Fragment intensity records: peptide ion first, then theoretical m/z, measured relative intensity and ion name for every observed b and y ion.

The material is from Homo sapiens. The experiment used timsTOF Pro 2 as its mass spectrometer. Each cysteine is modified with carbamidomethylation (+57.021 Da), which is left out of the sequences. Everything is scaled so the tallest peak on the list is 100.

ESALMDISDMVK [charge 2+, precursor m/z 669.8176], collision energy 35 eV
(377.222, 25%) = y3
(401.203, 41%) = b4
(492.249, 22%) = y4
(532.244, 38%) = b5
(579.281, 33%) = y5
(647.271, 45%) = b6
(692.365, 30%) = y6
(807.392, 100%) = y7
(938.432, 13%) = y8

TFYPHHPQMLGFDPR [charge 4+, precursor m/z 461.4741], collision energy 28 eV
(272.172, 94%) = y2
(323.653, 24%) = b5^2
(504.738, 100%) = b8^2
(534.267, 75%) = y4
(570.258, 56%) = b9^2
(591.289, 94%) = y5
(655.311, 19%) = b11^2
(1008.469, 35%) = b8

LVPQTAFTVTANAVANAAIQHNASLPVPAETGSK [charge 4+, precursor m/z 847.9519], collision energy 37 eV
(345.177, 60%) = y7^2
(392.214, 60%) = y4
(499.779, 33%) = y10^2
(521.257, 55%) = y5
(539.319, 59%) = b5
(689.346, 56%) = y7
(704.365, 100%) = y14^2
(757.424, 47%) = b7
(824.936, 49%) = y16^2
(885.468, 60%) = y9
(895.973, 89%) = y18^2
(988.513, 58%) = y20^2
(1038.048, 40%) = y21^2
(1130.588, 60%) = y23^2
(1243.668, 58%) = b12
(1314.705, 57%) = b13

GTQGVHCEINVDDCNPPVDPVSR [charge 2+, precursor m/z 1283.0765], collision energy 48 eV
(443.225, 59%) = b5
(458.272, 100%) = y4
(740.314, 70%) = b7
(769.420, 79%) = y7
(982.441, 64%) = b9

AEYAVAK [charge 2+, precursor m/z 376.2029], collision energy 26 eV
(317.218, 63%) = y3
(364.150, 34%) = b3
(534.256, 42%) = b5
(551.319, 100%) = y5
(680.361, 70%) = y6